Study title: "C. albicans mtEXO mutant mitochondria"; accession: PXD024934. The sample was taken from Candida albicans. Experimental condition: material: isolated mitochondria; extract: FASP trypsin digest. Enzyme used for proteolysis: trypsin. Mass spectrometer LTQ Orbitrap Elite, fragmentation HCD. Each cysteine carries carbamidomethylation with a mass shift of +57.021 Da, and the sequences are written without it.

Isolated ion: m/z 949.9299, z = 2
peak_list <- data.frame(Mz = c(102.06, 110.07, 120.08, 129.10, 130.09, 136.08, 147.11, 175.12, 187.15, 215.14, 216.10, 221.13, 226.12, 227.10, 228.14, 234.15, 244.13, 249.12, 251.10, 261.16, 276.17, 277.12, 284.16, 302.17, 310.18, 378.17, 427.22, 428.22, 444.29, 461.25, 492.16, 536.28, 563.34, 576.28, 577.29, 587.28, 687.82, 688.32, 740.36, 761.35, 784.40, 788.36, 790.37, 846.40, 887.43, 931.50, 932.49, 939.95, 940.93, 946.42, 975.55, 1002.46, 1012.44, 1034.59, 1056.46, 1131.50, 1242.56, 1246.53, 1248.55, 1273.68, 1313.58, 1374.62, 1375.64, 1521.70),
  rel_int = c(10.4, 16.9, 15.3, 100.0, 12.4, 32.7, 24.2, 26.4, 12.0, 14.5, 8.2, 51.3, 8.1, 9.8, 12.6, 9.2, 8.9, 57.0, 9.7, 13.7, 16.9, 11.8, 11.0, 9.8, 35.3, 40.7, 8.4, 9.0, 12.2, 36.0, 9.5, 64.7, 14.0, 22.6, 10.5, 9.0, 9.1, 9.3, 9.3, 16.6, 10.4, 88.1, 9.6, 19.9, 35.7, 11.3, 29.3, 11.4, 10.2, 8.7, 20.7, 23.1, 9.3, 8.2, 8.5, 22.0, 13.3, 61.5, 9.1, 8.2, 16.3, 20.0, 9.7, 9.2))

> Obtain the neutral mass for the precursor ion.
By the relation M = (m/z − 1.00728) × 2, M is 1897.845 Da.

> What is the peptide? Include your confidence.
- TFEFKDEDVPDDTANR (prob. 99%)

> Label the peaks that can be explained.
102.06 immonium E
120.08 immonium F
175.12 y1
221.13 a2
244.13 internal-KD
249.12 b2
276.17 internal-FK
277.12 internal-FE
378.17 b3
461.25 y4
576.28 y5
687.82 y12++
688.32 y12++ isotope
761.35 y13++
788.36 y7
887.43 y8
940.93 p-H2O++
1002.46 y9
1012.44 b8
1131.50 y10
1246.53 y11
1374.62 y12
1521.70 y13

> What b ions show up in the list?
b2, b3 and b8.

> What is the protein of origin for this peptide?
Zuotin (ZUO1, Q5AF98), residues 225 to 240.